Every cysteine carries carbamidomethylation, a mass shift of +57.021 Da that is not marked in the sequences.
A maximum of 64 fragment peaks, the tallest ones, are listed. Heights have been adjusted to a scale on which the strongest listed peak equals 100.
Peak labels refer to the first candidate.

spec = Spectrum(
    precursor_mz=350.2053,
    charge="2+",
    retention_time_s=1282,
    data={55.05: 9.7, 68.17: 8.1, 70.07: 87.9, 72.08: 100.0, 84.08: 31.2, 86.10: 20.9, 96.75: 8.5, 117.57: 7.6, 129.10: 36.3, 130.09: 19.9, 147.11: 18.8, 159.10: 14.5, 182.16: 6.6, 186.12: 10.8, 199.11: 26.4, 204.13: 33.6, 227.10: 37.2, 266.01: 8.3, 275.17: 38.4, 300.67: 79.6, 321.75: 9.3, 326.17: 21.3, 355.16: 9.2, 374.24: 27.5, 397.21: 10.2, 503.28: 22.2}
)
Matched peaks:
147.11: y1
204.13: y2
275.17: y3
374.24: y4
503.28: y5
300.67: y6^2
326.17: b3
129.10: y1-H2O
130.09: y1-NH3
186.12: y2-H2O
199.11: internal PE-CO
227.10: internal PE
70.07: P immonium
72.08: V immonium
84.08: K-NH3 immonium
Top candidate: VPEVAGK
Chance of being right: 99%
Modified residues: none
Elemental formula: C31H54N8O10
Calculated mass: 698.3963 Da
From protein: UDP-glucose 4-epimerase (cap4J, A0A0H2UNF8)
Observed mass: 698.396 Da
Residues whose order the peaks leave open: none

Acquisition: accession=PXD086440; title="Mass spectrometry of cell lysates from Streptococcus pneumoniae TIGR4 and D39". The study's record names Streptococcus pneumoniae TIGR4 and Streptococcus pneumoniae D39. Sample conditions: strain: TIGR4; genotype: wild type; material: cell lysate; extract: size-exclusion fractions 4-5, >10 kDa, SDS-PAGE band. The proteins had been digested by trypsin. Tandem mass spectra were obtained on Q Exactive HF.